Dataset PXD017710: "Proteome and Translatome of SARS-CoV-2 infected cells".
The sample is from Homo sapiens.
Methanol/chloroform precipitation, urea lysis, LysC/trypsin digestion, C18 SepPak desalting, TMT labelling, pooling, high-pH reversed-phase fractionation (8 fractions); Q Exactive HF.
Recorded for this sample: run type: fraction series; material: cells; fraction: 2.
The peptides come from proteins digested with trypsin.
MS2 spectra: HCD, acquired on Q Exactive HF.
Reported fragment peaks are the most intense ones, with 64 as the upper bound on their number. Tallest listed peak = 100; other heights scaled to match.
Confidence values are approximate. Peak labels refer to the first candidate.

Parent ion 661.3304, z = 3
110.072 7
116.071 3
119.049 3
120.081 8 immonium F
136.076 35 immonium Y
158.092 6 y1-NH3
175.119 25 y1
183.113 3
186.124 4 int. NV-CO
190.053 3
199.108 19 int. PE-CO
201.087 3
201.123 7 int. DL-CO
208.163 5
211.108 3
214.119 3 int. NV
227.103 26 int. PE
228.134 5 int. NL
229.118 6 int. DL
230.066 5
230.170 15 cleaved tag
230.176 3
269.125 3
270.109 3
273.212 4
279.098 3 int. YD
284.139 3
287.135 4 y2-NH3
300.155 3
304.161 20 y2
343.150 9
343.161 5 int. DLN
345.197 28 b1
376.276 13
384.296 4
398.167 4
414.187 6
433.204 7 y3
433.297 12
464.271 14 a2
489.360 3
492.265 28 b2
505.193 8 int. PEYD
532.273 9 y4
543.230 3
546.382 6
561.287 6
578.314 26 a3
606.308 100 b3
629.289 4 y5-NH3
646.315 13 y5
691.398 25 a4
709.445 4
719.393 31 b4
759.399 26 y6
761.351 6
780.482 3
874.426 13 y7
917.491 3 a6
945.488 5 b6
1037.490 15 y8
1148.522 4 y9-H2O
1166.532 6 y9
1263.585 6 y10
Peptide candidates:
* (+229.16)-DFNLPEYDLNVEER	0.99
Theoretical neutral mass: 1980.9632 Da; Precursor mass error: +3.1 ppm; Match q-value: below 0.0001; Observed mass: 1980.969 Da; Stretches of unproven order: none